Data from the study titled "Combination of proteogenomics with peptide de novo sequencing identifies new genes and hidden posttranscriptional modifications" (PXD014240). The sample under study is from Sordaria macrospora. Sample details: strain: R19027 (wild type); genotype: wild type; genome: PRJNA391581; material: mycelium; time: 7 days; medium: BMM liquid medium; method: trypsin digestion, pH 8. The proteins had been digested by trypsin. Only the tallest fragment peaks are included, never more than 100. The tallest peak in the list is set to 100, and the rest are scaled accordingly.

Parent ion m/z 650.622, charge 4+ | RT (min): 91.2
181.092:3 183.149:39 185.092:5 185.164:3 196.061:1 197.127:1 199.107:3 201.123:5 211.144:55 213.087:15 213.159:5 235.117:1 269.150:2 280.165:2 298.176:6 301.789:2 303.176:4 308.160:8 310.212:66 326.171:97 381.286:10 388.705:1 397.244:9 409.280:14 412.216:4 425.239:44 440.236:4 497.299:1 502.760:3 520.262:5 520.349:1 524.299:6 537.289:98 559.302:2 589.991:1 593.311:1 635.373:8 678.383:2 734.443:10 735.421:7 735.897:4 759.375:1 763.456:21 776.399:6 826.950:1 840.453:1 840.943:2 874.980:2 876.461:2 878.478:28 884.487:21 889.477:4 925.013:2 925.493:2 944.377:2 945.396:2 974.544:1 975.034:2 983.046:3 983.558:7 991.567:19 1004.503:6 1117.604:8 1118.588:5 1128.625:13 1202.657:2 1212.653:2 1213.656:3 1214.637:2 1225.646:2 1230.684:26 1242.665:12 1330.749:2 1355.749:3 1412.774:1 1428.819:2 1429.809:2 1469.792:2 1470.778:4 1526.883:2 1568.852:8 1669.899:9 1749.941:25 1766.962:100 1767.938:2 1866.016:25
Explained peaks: 183.15 (internal PL-CO) | 185.09 (a2+) | 185.16 (internal LV-CO) | 197.13 (internal VP) | 199.11 (internal PT) | 201.12 (internal TV) | 211.14 (internal PL) | 213.09 (b2+) | 213.16 (internal LV) | 235.12 (internal PH) | 269.15 (y4++) | 298.18 (a3+) | 303.18 (y2+) | 308.16 (b3-H2O+) | 310.21 (internal PLV) | 326.17 (b3+) | 397.24 (a4+) | 409.28 (internal VPLV) | 412.22 (internal PTVN) | 425.24 (b4+) | 440.24 (y3+) | 520.26 (y4-NH3+) | 520.35 (internal PLVPL) | 537.29 (y4+) | 635.37 (b6+) | 678.38 (y11++) | 734.44 (b7+) | 763.46 (y6+) | 826.95 (y14-NH3++) | 874.98 (y15-H2O++) | 878.48 (y7+) | 925.01 (y16-NH3++) | 974.54 (y8-NH3+) | 983.05 (y17++) | 991.57 (y8+) | 1128.63 (y9+) | 1225.65 (y10-NH3+) | 1242.67 (y10+) | 1355.75 (y11+) | 1469.79 (y12+) | 1568.85 (y13+) | 1669.90 (y14+) | 1749.94 (y15-NH3+) | 1766.96 (y15+) | 1866.02 (y16+)
Proposed peptide: DPLVPLVVPTVNLNHLDLIPHQR
Match confidence: secure, 99%
Modifications: none | Molecular formula: C119H195N33O32 | Calculated mass: 2598.4646 Da | Cleavages seen: 18 of 22 | From protein: Aspartate-semialdehyde dehydrogenase (SMACR_01246, A0A8S8ZET6) | Position in protein: 116-138 | Species: Sordaria macrospora